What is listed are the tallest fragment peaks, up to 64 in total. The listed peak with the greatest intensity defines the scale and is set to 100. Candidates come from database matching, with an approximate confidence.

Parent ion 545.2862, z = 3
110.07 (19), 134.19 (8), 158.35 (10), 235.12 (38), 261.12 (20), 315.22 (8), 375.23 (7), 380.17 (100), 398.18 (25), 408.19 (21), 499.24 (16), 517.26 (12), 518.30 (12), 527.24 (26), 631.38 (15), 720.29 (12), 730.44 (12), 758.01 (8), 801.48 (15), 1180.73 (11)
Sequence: DM[Oxidation]SIQELAVLVSGQK
Confidence: high
Modified residues: oxidation on M2; Monoisotopic mass: 1632.8393 Da; Mass error: -1.5 ppm; Intensity explained: 23%; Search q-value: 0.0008; Protein: Periplakin (PPL, O60437)
Assigned peaks:
110.07 19 n/a
134.19 8 n/a
158.35 10 n/a
235.12 38 n/a
261.12 20 n/a
315.22 8 n/a
375.23 7 n/a
380.17 100 n/a
398.18 25 n/a
408.19 21 n/a
499.24 16 n/a
517.26 12 n/a
518.30 12 y5+
527.24 26 b5-CH4SO+
631.38 15 y6+
720.29 12 b6+
730.44 12 y7+
758.01 8 n/a
801.48 15 y8+
1180.73 11 n/a

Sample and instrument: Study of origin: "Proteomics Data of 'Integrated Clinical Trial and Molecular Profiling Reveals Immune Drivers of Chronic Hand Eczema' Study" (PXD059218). Organism: Homo sapiens. Proteins were cut into peptides with trypsin. Setup: Orbitrap Exploris 480, HCD.